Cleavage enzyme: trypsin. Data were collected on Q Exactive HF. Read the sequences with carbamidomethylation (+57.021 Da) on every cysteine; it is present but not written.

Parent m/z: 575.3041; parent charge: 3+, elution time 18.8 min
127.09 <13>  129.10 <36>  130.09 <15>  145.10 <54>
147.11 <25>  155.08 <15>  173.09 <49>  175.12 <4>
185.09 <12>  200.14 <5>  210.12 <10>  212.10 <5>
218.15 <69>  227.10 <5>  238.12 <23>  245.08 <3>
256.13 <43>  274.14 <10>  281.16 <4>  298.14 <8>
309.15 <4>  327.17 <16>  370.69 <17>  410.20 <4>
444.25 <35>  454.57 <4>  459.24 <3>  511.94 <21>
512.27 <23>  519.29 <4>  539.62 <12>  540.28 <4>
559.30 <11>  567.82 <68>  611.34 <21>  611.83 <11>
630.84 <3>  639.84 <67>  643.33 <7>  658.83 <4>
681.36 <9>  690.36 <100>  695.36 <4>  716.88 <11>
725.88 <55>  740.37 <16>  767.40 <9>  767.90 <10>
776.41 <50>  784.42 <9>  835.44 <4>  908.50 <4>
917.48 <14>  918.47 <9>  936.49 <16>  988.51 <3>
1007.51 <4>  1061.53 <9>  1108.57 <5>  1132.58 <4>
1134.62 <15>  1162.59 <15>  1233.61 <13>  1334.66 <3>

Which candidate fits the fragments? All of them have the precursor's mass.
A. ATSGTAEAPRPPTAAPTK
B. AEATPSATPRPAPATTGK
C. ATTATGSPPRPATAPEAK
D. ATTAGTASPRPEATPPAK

The answer is ATTATGSPPRPATAPEAK, option C.

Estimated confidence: secure, 99%
Ions assigned: 690.36 -> y14++, 218.15 -> y2, 567.82 -> y11++, 639.84 -> y13++, 725.88 -> y15++, 145.10 -> a2, 776.41 -> y16++, 173.09 -> b2, 256.13 -> b3-H2O, 129.10 -> y1-H2O, 444.25 -> y4, 147.11 -> y1, 611.34 -> y12++, 327.17 -> b4-H2O, 155.08 -> b2-H2O, 130.09 -> y1-NH3, 1134.62 -> y11, 185.09 -> int SP, 716.88 -> y15-H2O++, 559.30 -> y11-NH3++, 274.14 -> b3, 681.36 -> y14-H2O++, 767.40 -> y8-NH3, 784.42 -> y8, 298.14 -> int APE, 200.14 -> y2-H2O, 227.10 -> int PE, 1108.57 -> b12, 519.29 -> y10++, 630.84 -> y13-H2O++